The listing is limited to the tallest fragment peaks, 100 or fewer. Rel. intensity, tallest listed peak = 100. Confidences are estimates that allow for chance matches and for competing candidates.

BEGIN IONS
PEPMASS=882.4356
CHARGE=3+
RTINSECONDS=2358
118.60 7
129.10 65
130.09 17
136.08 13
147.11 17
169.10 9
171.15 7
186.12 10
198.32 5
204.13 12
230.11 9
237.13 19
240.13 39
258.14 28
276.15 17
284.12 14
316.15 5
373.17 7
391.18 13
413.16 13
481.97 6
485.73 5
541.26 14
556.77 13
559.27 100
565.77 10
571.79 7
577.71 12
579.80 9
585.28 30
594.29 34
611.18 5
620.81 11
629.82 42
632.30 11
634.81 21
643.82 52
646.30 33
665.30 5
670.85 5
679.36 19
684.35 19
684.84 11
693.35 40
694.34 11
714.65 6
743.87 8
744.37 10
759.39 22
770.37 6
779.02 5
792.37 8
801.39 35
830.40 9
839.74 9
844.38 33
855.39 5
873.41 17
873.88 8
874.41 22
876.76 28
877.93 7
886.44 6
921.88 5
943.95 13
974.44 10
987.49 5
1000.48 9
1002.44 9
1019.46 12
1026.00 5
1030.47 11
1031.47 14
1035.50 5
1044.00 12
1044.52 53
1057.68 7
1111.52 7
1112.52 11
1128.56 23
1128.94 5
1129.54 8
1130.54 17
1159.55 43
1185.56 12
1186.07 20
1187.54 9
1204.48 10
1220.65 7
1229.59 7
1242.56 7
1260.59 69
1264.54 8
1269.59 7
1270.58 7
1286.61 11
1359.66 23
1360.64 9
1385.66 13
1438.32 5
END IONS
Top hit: EKGSGREEEKGVVTN(+0.98)GLDLSPADEK
Match confidence: firm
Modifications: deamidation on N15 | Theoretical neutral mass: 2644.2828 Da | Mass error: +0.8 ppm | Explained intensity: 70% | Protein: Neurofilament medium polypeptide (NEFM, P07197) | Residues: 818-842 | Species: Homo sapiens | Observed mass: 2644.285 Da | Residues the ladder does not order: E1-K2, G3-G5, R6-E7, P21-A22
Peak identities: 147.11 is y1, 276.15 is y2, 391.18 is y3, 559.27 is y5, 646.30 is y6, 759.39 is y7, 874.41 is y8, 987.49 is y9, 1044.52 is y10, 1159.55 is y11, 1260.59 is y12, 1359.66 is y13, 258.14 is b2, 230.11 is b5^2, 744.37 is b7, 873.41 is b8, 1002.44 is b9, 1130.54 is b10, 565.77 is b10^2, 594.29 is b11^2, 643.82 is b12^2, 693.35 is b13^2, 743.87 is b14^2, 801.39 is b15^2, 886.44 is b17^2, 943.95 is b18^2, 1000.48 is b19^2, 1044.00 is b20^2, 1185.56 is b23^2, 129.10 is y1-H2O, 130.09 is y1-NH3, 373.17 is y3-H2O, 541.26 is y5-H2O, 1186.07 is y23-NH3^2, 240.13 is b2-H2O, 855.39 is b8-H2O, 1112.52 is b10-H2O, 556.77 is b10-H2O^2, 585.28 is b11-H2O^2, 1269.59 is b12-NH3, 634.81 is b12-H2O^2, 684.35 is b13-H2O^2, 684.84 is b13-NH3^2, 792.37 is b15-H2O^2, 877.93 is b17-NH3^2, 1035.50 is b20-NH3^2, 876.76 is precursor-NH3^3, 169.10 is PA internal, 186.12 is KG internal, 284.12 is PAD internal, 316.15 is VTN(+0.98) internal, 413.16 is PADE internal

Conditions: Organism: Homo sapiens. Sample conditions: clinical group: histologically normal; time: adult; material: spinal cord; extract: basic reversed-phase peptide fractionation; method: basic reversed-phase fractionation, LTQ Orbitrap Elite; fraction: 18. Proteins were proteolysed with trypsin. Fragmentation by HCD.